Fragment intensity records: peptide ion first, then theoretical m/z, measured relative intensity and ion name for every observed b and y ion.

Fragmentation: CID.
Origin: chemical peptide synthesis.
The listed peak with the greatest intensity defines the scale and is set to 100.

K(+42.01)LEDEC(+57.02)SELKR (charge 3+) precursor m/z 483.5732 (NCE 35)
583.261;100 "y9++"
639.803;29 "y10++"
518.740;14 "y8++"
284.197;9 "b2+"
461.227;8 "y7++"
396.705;7 "y6++"
452.689;5 "b7++"
528.266;4 "b4+"
413.239;3 "b3+"
416.298;3 "y3+"
632.373;3 "y5+"
545.341;2 "y4+"
657.309;2 "b5+"
142.602;1 "b2++"
175.119;1 "y1+"
303.214;1 "y2+"
316.690;1 "y5++"
792.403;1 "y6+"

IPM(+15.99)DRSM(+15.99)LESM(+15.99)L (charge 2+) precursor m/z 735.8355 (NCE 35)
679.293;100 "y11++"
670.288;55 "b11++"
1105.502;35 "b9+"
863.375;18 "b7+"
976.459;17 "b8+"
366.169;16 "y3+"
629.308;14 "b5+"
1192.534;11 "b10+"
630.767;9 "y10++"
608.296;8 "y5+"
1260.527;8 "y10+"
596.770;7 "b10++"
279.137;5 "y2+"
473.206;5 "b4+"
495.212;5 "y4+"
553.254;5 "b9++"
998.465;5 "y8+"
716.340;4 "b6+"
1113.491;4 "y9+"
755.331;3 "y6+"
432.191;2 "b7++"
488.733;2 "b8++"
557.249;2 "y9++"
842.363;2 "y7+"

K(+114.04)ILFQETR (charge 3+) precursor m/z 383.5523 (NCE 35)
405.209;100 "y3+"
372.724;75 "b5++"
469.313;38 "b3+"
356.229;37 "b2+"
533.268;31 "y4+"
340.672;29 "y5++"
276.167;27 "y2+"
308.694;27 "b4++"
397.214;26 "y6++"
616.382;23 "b4+"
437.245;22 "b6++"
267.138;17 "y4++"
235.160;15 "b3++"
680.336;12 "y5+"
793.420;6 "y6+"
175.119;3 "y1+"
203.108;2 "y3++"
453.756;2 "y7++"
487.769;2 "b7++"
744.440;2 "b5+"